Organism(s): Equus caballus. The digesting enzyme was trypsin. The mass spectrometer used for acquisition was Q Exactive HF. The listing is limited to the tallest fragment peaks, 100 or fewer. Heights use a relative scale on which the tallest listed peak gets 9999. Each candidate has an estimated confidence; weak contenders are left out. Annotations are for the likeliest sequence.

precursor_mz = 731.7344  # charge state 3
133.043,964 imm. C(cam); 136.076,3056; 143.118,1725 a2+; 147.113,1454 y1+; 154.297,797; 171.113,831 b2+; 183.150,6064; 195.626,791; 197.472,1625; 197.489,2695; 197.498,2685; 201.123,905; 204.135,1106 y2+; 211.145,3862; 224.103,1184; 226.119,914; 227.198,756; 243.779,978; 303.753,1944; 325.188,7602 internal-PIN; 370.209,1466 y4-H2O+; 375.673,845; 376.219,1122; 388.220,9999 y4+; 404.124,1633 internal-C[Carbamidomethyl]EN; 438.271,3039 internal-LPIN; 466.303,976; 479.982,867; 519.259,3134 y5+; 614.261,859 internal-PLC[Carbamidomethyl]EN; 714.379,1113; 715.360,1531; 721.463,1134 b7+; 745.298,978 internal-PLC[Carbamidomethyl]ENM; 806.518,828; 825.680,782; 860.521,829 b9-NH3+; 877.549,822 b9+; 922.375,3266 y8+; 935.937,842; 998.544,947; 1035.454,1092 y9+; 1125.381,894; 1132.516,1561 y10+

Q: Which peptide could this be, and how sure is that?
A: LGLPINIVGLAPLC[Carbamidomethyl]ENMPSGK
Match probability: 99%

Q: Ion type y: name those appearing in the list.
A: y1, y2, y4, y5, y8, y9 and y10.